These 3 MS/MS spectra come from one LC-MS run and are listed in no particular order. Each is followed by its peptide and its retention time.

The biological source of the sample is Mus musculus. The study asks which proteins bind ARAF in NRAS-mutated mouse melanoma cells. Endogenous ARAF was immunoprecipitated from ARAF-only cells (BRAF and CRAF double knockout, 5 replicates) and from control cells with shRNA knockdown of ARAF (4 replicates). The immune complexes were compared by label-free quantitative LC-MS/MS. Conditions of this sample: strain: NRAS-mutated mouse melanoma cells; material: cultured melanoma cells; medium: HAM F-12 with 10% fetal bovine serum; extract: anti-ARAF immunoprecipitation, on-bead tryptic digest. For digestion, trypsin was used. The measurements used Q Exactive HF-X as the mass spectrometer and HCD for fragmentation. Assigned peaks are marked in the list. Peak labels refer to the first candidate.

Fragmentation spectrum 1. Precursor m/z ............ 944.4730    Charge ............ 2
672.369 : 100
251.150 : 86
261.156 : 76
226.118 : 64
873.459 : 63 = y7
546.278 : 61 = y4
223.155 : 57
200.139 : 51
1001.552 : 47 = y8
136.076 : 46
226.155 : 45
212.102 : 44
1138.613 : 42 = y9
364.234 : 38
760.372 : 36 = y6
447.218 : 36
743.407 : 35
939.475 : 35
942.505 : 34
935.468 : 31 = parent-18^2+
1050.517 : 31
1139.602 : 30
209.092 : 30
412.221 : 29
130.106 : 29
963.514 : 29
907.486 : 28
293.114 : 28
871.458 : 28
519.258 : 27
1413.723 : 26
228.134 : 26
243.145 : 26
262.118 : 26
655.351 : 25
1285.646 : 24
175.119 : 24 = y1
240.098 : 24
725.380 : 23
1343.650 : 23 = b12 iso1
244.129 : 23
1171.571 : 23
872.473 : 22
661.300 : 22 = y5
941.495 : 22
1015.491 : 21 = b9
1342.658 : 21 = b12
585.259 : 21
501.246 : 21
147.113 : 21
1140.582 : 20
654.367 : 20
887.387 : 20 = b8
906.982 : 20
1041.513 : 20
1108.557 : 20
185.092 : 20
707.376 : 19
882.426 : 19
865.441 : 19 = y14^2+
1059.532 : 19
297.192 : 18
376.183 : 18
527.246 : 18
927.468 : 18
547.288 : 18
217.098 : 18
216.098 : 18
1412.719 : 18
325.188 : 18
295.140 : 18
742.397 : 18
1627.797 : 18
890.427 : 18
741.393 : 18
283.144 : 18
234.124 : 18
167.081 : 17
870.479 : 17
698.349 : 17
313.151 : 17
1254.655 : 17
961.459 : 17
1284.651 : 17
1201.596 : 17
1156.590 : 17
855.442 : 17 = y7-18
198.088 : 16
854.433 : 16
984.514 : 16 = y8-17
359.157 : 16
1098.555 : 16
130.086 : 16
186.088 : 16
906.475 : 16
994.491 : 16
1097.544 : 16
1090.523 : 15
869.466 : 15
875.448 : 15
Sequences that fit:
* GTFTDDLHKLVDNWAR	firm
Recorded at 78.2 min

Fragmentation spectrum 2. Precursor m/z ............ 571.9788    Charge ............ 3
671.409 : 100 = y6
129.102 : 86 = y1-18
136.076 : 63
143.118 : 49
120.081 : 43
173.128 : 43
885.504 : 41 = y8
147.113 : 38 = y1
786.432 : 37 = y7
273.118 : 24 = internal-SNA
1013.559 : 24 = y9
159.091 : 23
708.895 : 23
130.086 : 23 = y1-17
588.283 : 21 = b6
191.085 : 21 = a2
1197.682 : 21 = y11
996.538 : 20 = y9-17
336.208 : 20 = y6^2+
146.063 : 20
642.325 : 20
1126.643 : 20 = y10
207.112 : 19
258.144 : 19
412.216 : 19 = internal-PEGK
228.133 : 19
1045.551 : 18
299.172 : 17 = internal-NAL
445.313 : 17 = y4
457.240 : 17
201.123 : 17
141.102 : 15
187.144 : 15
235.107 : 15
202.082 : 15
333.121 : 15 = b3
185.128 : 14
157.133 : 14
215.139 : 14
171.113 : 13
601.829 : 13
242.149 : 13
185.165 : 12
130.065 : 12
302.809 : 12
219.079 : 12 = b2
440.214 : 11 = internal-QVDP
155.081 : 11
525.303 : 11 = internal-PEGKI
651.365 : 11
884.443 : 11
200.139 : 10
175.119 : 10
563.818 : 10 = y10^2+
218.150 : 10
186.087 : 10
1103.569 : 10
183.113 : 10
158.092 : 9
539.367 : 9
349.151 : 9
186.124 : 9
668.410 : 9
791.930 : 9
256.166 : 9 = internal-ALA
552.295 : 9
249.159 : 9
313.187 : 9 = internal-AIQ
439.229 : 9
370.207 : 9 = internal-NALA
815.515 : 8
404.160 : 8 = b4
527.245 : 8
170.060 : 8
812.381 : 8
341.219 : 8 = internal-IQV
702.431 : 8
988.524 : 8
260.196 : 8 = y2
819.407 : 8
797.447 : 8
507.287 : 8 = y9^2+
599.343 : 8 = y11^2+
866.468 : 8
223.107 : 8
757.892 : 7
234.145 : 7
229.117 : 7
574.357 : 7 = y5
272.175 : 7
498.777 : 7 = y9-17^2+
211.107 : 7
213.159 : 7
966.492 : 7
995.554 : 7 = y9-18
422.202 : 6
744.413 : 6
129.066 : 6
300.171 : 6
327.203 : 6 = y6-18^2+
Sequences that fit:
* MSNALAIQVDPEGKIK	firm
Recorded at 54.8 min

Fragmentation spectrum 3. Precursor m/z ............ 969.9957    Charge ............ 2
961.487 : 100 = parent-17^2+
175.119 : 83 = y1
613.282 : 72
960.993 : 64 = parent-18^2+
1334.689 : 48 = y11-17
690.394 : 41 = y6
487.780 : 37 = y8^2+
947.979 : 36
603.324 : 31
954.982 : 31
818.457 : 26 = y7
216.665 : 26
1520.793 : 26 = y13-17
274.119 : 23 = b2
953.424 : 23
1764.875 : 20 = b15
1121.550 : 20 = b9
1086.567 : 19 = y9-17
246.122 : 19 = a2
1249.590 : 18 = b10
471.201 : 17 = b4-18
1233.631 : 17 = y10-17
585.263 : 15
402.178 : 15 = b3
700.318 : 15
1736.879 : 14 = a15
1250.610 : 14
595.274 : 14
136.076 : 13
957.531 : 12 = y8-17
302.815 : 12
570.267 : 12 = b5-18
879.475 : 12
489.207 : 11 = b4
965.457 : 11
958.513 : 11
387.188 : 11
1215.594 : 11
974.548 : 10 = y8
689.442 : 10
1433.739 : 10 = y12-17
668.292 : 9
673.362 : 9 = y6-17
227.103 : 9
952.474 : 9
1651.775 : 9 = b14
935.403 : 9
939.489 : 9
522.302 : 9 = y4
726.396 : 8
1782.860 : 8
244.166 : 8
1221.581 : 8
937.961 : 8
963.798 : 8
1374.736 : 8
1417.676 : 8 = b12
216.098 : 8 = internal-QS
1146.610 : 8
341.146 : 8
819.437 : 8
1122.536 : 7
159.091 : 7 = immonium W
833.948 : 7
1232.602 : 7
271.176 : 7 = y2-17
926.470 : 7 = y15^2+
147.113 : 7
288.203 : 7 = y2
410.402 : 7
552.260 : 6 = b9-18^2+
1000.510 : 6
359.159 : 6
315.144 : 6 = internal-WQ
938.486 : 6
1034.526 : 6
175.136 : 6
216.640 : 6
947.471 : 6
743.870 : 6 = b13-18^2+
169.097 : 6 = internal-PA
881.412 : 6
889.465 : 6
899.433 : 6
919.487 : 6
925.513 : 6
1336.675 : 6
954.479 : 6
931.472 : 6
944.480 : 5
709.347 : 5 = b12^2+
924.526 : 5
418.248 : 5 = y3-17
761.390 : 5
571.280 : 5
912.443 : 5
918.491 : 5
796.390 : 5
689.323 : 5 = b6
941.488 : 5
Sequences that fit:
* SWQSVTFERQPASFIR	firm
Recorded at 62.5 min